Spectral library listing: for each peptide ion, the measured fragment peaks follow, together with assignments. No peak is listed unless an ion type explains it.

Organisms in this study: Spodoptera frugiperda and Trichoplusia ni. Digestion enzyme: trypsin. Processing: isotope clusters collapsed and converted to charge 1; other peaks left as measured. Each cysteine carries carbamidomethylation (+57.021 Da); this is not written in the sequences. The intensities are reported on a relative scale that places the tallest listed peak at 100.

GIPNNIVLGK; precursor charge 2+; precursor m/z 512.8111
129.103:2 "y1-H2O"
143.118:22 "a2"
147.113:2 "y1"
171.113:4 "b2"
184.108:1 "internal PN-CO"
186.124:2 "y2-H2O"
204.135:8 "y2"
212.103:5 "internal PN"
317.219:7 "y3"
326.146:7 "internal PNN"
327.203:1 "internal NIV"
342.177:2 "internal NNI"
416.287:7 "y4"
439.230:9 "internal IPNN"
441.246:1 "internal NNIV"
529.372:3 "y5"
538.299:7 "internal PNNIV"
643.414:10 "y6"
651.384:4 "internal PNNIVL"
691.377:1 "b7-NH3"
708.400:1 "b7"
740.433:2 "y7-NH3"
757.458:19 "y7"
837.485:9 "y8-NH3"
854.510:100 "y8"
Probability correct: 0.99

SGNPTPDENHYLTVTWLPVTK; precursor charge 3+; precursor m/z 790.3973
145.061:11 "b2"
159.092:11 "imm(W)"
171.113:15 "internal PT-CO"
199.108:13 "internal PT"
248.161:25 "y2"
259.104:14 "b3"
298.176:11 "internal PVT"
426.273:5 "y4-H2O"
444.283:100 "y4"
557.368:15 "y5"
593.232:9 "internal PDENH"
743.448:13 "y6"
756.296:14 "internal PDENHY"
844.496:25 "y7"
943.568:11 "y8"
1044.613:24 "y9"
1157.696:23 "y10"
1320.766:15 "y11"
1457.817:8 "y12"
1895.967:10 "y16-NH3"
1912.983:79 "y16"
2014.034:15 "y17"
2093.060:10 "y18-H2O"
2111.086:31 "y18"
Probability correct: 0.99